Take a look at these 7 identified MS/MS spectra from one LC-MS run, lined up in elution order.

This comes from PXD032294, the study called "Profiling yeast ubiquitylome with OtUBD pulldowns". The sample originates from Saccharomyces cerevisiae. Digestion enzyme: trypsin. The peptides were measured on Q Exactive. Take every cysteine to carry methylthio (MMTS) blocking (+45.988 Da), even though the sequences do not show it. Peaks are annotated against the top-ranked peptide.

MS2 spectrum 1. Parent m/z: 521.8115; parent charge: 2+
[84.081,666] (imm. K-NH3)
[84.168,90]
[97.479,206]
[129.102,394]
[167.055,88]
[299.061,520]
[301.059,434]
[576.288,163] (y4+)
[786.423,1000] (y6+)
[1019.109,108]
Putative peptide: KKPLYTHR (confidence 90%)
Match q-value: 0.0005 | Order not shown by the fragments: P3-L4, Y5-R8

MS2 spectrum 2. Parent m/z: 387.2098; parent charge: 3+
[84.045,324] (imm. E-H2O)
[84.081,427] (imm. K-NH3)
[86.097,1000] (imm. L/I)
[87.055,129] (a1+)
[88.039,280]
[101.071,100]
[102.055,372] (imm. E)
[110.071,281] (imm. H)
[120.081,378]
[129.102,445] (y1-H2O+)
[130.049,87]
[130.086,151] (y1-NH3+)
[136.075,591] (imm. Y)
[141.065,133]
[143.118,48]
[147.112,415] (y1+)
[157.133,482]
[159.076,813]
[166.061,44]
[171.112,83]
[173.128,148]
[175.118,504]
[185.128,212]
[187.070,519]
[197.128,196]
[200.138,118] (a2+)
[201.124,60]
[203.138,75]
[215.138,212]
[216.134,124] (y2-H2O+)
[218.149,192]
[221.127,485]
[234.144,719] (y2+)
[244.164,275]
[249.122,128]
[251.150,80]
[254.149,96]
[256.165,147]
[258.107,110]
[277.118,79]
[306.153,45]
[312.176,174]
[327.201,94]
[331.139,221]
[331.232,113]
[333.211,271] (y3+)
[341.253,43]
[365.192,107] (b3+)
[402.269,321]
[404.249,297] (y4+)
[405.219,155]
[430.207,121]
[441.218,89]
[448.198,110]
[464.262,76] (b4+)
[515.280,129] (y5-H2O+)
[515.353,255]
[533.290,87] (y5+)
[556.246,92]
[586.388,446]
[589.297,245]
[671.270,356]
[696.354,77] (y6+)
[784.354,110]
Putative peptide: NIHVYEAVSK (confidence 99%)
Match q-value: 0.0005 | Order not shown by the fragments: N1-H3

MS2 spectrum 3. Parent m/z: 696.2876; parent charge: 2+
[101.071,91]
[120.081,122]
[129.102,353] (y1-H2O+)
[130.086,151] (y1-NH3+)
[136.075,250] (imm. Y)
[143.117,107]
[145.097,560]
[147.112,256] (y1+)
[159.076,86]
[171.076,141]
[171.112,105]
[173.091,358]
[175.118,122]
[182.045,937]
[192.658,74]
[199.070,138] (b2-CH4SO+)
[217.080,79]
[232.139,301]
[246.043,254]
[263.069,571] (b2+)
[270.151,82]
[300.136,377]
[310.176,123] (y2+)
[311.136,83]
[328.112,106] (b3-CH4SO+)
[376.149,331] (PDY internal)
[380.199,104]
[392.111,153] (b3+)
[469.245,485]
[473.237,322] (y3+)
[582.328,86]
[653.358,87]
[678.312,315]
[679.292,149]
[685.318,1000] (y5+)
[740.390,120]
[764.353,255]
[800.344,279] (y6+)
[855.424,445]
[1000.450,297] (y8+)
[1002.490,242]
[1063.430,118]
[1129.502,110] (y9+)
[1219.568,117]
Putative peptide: DM(+15.99)ESLDPDYYK (confidence 99%)
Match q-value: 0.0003 | Order not shown by the fragments: D1-M2, S4-L5, P7-D8

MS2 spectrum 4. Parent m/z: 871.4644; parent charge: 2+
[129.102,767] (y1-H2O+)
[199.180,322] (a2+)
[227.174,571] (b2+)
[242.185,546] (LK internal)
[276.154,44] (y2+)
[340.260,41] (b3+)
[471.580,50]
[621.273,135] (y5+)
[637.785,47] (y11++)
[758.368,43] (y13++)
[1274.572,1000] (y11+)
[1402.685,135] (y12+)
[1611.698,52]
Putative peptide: LILKPEENALTDEEK (confidence 90%)
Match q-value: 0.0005 | Order not shown by the fragments: P5-L10, T11-E13, E14-K15

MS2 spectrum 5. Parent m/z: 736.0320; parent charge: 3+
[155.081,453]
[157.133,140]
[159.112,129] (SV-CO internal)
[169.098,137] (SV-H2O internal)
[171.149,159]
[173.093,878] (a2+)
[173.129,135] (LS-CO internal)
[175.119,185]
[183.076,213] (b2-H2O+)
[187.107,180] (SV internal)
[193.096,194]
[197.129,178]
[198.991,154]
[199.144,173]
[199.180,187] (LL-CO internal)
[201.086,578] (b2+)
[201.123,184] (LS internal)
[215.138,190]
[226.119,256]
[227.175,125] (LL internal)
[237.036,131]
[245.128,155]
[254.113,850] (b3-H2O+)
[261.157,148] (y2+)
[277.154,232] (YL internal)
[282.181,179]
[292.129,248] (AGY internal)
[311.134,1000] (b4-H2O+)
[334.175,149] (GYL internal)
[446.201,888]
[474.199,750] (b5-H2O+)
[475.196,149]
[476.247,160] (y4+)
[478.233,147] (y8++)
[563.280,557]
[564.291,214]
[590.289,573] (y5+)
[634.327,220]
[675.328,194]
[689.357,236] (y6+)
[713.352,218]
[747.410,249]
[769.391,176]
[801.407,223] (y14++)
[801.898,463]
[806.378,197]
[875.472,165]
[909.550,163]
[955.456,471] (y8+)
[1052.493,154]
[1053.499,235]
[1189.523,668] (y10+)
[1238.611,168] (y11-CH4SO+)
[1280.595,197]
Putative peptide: EAAGYLLSVLSM(+15.99)HEVNTNNK (confidence 90%)
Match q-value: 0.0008 | Order not shown by the fragments: E1-A2, A3-L6, L7-L10, S11-M12, H13-E14, T17-N18, N19-K20

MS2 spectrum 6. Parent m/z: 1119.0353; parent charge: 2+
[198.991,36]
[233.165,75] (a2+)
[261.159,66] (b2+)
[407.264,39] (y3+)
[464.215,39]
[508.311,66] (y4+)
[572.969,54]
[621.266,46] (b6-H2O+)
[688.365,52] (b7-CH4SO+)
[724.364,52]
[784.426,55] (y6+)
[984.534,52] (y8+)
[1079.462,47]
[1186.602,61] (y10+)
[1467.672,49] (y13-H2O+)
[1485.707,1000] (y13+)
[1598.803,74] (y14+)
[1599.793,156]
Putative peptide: FLGSSM(+15.99)LPSDSDSLFETLFK (confidence 90%)
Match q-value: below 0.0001 | Order not shown by the fragments: F1-L2, G3-M6, P8-D10, S11-D12, S13-L14, F15-E16, L18-K20

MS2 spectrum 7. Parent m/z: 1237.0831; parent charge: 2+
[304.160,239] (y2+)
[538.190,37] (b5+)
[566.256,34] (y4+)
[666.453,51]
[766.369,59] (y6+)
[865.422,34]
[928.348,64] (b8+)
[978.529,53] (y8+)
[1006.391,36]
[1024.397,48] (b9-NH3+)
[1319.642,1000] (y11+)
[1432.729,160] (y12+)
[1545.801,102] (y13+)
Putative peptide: AFM(+15.99)DGFNELIPEDLVTVFDER (confidence 90%)
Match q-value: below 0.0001 | Order not shown by the fragments: A1-G5, F6-E8, P11-D13, L14-V15, T16-V17, F18-D19, E20-R21